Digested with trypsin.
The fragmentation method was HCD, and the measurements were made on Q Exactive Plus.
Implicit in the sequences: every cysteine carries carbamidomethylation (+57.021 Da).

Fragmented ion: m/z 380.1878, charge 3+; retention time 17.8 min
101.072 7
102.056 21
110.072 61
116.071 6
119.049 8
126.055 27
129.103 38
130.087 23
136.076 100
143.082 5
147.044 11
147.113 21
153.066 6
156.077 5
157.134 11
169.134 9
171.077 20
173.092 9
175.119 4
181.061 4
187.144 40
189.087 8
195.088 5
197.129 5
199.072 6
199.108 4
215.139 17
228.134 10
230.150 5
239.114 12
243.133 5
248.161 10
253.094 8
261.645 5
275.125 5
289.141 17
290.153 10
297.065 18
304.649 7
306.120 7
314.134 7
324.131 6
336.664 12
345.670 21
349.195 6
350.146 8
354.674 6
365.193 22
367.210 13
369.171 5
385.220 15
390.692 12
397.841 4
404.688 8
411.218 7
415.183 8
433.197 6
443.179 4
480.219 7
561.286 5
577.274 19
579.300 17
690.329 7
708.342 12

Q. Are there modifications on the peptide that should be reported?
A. Negative.

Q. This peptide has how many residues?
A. The peptide is 10 residues long.

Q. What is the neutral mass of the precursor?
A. The neutral mass is 1137.542 Da, from (m/z − 1.00728) × 3.

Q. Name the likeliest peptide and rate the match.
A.
- ESTLEGHHTK - confident, 99%

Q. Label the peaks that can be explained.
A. a1+ (102.056), imm. H (110.072), y2-NH3++ (116.071), y1-H2O+ (129.103), y1-NH3+ (130.087), y1+ (147.113), a2+ (189.087), b2-H2O+ (199.072), y2-H2O+ (230.150), y2+ (248.161), y4++ (261.645), y5++ (290.153), int EGH-H2O (306.120), int EGH (324.131), y6-H2O++ (345.670), y6++ (354.674), y3-H2O+ (367.210), y3+ (385.220), y7++ (411.218), int GHHT (433.197), y5-H2O+ (561.286), y5+ (579.300), y6-H2O+ (690.329), y6+ (708.342)

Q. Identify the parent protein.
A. Cytochrome c oxidase subunit 3 (COX3, P92514), residues 67 to 76; it is shared, with other genes numbering 3.

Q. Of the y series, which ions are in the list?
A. y1, y2, y3, y4, y5, y6 and y7.